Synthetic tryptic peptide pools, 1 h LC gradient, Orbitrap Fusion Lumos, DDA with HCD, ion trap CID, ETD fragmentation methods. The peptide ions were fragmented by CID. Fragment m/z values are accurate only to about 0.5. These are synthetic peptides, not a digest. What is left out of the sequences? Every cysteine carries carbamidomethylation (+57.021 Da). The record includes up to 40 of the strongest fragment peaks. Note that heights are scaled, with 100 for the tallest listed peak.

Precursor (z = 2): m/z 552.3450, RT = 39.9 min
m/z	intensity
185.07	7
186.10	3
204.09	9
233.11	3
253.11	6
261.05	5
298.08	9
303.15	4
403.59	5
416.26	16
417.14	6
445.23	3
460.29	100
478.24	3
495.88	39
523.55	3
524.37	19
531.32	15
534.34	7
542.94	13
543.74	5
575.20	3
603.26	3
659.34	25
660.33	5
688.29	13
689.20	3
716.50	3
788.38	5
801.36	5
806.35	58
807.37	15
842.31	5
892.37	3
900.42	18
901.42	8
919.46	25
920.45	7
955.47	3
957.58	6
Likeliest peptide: LAIFKDLVGK
ID confidence: very high, 99%
Lower-ranked matches: none
Elemental formula: C53H90N12O13
Calculated mass: 1102.6750 Da
Precursor error: +0.4 ppm
Cleavages seen: 9 of 9
Order not shown by the fragments: none
Annotation:
  185.07 b2+
  204.09 y2+
  298.08 b3+
  303.15 y3+
  403.59 y7++
  416.26 y4+
  445.23 b4+
  460.29 y8++
  495.88 y9++
  531.32 y5+
  659.34 y6+
  688.29 b6+
  689.20 b6+ 13C
  788.38 y7-H2O+
  801.36 b7+
  806.35 y7+
  807.37 y7+ 13C
  900.42 b8+
  919.46 y8+
  920.45 y8+ 13C
  957.58 b9+